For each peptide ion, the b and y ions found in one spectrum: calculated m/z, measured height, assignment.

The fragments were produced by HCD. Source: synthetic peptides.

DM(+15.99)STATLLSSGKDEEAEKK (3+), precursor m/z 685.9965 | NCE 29
peak 147.1128 / 73 y1,
peak 263.0696 / 420 b2,
peak 275.2078 / 125 y2,
peak 350.1017 / 63 b3,
peak 404.2504 / 18 y3,
peak 451.1493 / 9 b4,
peak 475.2875 / 46 y4,
peak 517.2617 / 20 y9++,
peak 560.7776 / 42 y10++,
peak 604.2937 / 129 y11++,
peak 604.7950 / 61 b12++,
peak 623.2341 / 7 b6,
peak 660.8357 / 147 y12++,
peak 662.3085 / 11 b13++,
peak 717.3777 / 119 y13++,
peak 733.3727 / 34 y6,
peak 767.9016 / 261 y14++,
peak 803.4202 / 334 y15++,
peak 848.3996 / 50 y7,
peak 849.4022 / 19 b8,
peak 853.9440 / 328 y16++,
peak 897.4600 / 999 y17++,
peak 976.4946 / 25 y8,
peak 1033.5160 / 42 y9,
peak 1120.5481 / 62 y10,
peak 1207.5801 / 115 y11,
peak 1208.5828 / 53 b12,
peak 1320.6642 / 51 y12

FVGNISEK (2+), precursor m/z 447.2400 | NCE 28
peak 147.1128 / 190 y1,
peak 247.1441 / 173 b2,
peak 363.1874 / 58 y3,
peak 373.7058 / 37 y7++,
peak 476.2715 / 28 y4,
peak 531.2925 / 28 b5,
peak 590.3144 / 54 y5,
peak 647.3359 / 999 y6,
peak 746.4043 / 173 y7

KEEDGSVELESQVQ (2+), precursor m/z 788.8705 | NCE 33
peak 147.0764 / 999 y1,
peak 246.1448 / 666 y2,
peak 258.1448 / 34 b2,
peak 373.1718 / 23 b7++,
peak 374.2034 / 35 y3,
peak 387.1874 / 58 b3,
peak 437.6931 / 98 b8++,
peak 461.2354 / 44 y4,
peak 494.2351 / 63 b9++,
peak 502.2144 / 102 b4,
peak 558.7564 / 73 b10++,
peak 559.2358 / 45 b5,
peak 590.2780 / 8 y5,
peak 602.2724 / 48 b11++,
peak 646.2679 / 81 b6,
peak 666.3017 / 14 b12++,
peak 703.3621 / 17 y6,
peak 715.8359 / 25 b13++,
peak 745.3363 / 191 b7,
peak 832.4047 / 7 y7,
peak 874.3788 / 402 b8,
peak 987.4630 / 219 b9,
peak 1116.5055 / 160 b10,
peak 1203.5376 / 58 b11,
peak 1331.5962 / 92 b12,
peak 1430.6646 / 18 b13

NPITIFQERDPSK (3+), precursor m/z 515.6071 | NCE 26
peak 147.1128 / 278 y1,
peak 212.1030 / 91 b2,
peak 234.1448 / 32 y2,
peak 325.1870 / 176 b3,
peak 331.1976 / 585 y3,
peak 366.1878 / 23 y6++,
peak 426.2347 / 30 b4,
peak 430.2170 / 70 y7++,
peak 503.7513 / 999 y8++,
peak 560.2933 / 278 y9++,
peak 602.3256 / 45 y5,
peak 607.8118 / 119 b10++,
peak 610.8171 / 864 y10++,
peak 667.3591 / 381 y11++,
peak 715.8856 / 128 y12++,
peak 1006.4952 / 31 y8

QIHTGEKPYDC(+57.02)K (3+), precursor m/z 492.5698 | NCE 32
peak 147.1128 / 354 y1,
peak 307.1435 / 999 y2,
peak 341.6469 / 618 y5++,
peak 379.2088 / 118 b3,
peak 405.6944 / 77 y6++,
peak 422.1704 / 191 y3,
peak 498.7264 / 81 y8++,
peak 549.2502 / 279 y9++,
peak 585.2337 / 175 y4,
peak 617.7797 / 345 y10++,
peak 665.2982 / 229 b11++,
peak 666.3206 / 217 b6,
peak 674.3217 / 107 y11++,
peak 682.2865 / 762 y5,
peak 810.3815 / 90 y6

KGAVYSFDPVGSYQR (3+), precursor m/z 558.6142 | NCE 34
peak 175.1190 / 73 y1,
peak 186.1237 / 6 b2,
peak 233.6241 / 5 y3++,
peak 257.1608 / 13 b3,
peak 303.1775 / 36 y2,
peak 303.6659 / 3 b6++,
peak 305.6508 / 2 y5++,
peak 355.1850 / 3 y6++,
peak 356.2292 / 92 b4,
peak 403.7114 / 150 y7++,
peak 434.7136 / 14 b8++,
peak 466.2408 / 55 y3,
peak 483.2400 / 31 b9++,
peak 519.2925 / 93 b5,
peak 532.7742 / 2 b10++,
peak 553.2729 / 89 y4,
peak 606.3246 / 121 b6,
peak 610.2944 / 999 y5,
peak 709.3628 / 173 y6,
peak 753.3930 / 85 b7,
peak 806.4155 / 220 y7,
peak 868.4199 / 444 b8,
peak 921.4424 / 18 y8,
peak 965.4727 / 24 b9,
peak 1064.5411 / 3 b10

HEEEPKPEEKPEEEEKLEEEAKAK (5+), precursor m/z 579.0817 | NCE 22
peak 147.1128 / 38 y1,
peak 218.1499 / 63 y2,
peak 267.1088 / 126 b2,
peak 375.6745 / 276 b6++,
peak 396.1514 / 79 b3,
peak 402.7085 / 30 y7++,
peak 417.2820 / 38 y4,
peak 459.2505 / 106 y8++,
peak 487.2282 / 34 b12+++,
peak 488.7222 / 74 b8++,
peak 525.1940 / 999 b4,
peak 530.2424 / 38 b13+++,
peak 546.3246 / 37 y5,
peak 553.6088 / 261 y14+++,
peak 616.2708 / 20 b15+++,
peak 617.2910 / 150 b10++,
peak 622.2467 / 91 b5,
peak 639.3214 / 61 y16+++,
peak 658.9691 / 85 b16+++,
peak 675.3672 / 48 y6,
peak 696.6638 / 35 b17+++,
peak 714.6865 / 839 y18+++,
peak 750.3417 / 52 b6,
peak 804.4098 / 30 y7,
peak 829.9096 / 50 y14++,
peak 849.3854 / 28 b21+++

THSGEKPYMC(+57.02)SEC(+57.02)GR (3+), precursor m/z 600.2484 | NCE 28
peak 175.1190 / 6 y1,
peak 232.1404 / 10 y2,
peak 239.1139 / 483 b2,
peak 326.1459 / 60 b3,
peak 369.1825 / 13 b7++,
peak 383.1674 / 5 b4,
peak 384.6418 / 18 y6++,
peak 392.1711 / 37 y3,
peak 450.1620 / 9 y7++,
peak 450.7141 / 27 b8++,
peak 512.2100 / 26 b5,
peak 516.2344 / 34 b9++,
peak 521.2137 / 30 y4,
peak 580.2201 / 116 y9++,
peak 596.2497 / 31 b10++,
peak 608.2457 / 98 y5,
peak 639.7657 / 6 b11++,
peak 640.3049 / 28 b6,
peak 644.2676 / 72 y10++,
peak 704.2870 / 5 b12++,
peak 708.7889 / 11 y11++,
peak 737.2996 / 164 y12++,
peak 768.2763 / 161 y6,
peak 780.8156 / 999 y13++,
peak 784.3024 / 4 b13++,
peak 849.3451 / 8 y14++,
peak 899.3168 / 87 y7,
peak 1031.4615 / 7 b9,
peak 1062.3801 / 30 y8,
peak 1159.4329 / 186 y9,
peak 1287.5278 / 5 y10

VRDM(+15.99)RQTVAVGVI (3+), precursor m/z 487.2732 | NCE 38
peak 132.1019 / 746 y1,
peak 231.1703 / 43 y2,
peak 256.1768 / 36 b2,
peak 337.6738 / 15 b5++,
peak 371.2037 / 151 b3,
peak 401.7031 / 14 b6++,
peak 452.2269 / 62 b7++,
peak 501.7611 / 131 b8++,
peak 537.2797 / 551 b9++,
peak 586.8138 / 169 b10++,
peak 615.3246 / 999 b11++,
peak 664.8588 / 56 b12++,
peak 1229.6420 / 17 b11